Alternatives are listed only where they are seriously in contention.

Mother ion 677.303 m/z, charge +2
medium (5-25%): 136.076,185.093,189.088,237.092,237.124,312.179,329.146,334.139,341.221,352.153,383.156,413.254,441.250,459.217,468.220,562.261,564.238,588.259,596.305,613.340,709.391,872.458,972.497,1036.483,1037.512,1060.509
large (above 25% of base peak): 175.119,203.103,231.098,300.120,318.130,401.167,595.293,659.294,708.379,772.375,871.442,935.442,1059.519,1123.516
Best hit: TESTYLAEM[+15.9949]HR - probable, 90%
Calculated mass: 1352.6031 Da | Intensity explained: 84% | Backbone bonds with an ion: 9 of 10 | Order not fixed by the main ion series: T1-E2
Labelled peaks: imm(Y) 136.076, y1 175.119, int(ST) 189.088, a2 203.103, b2 231.098, b3-H2O 300.120, y2 312.179, b3 318.130, int(STY-H2O) 334.139, int(STY) 352.153, b4-H2O 401.167, y3 459.217, y7++ 468.220, y9++ 562.261, b5-H2O 564.238, y4 588.259, y5-CH4SO 595.293, y5 659.294, y6-CH4SO 708.379, y6 772.375, y7-CH4SO 871.442, y7 935.442, y8 1036.483, y9-CH4SO 1059.519, y9 1123.516

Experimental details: Sample organism: Homo sapiens. Protein cleavage by trypsin. Tandem mass spectra were obtained by HCD.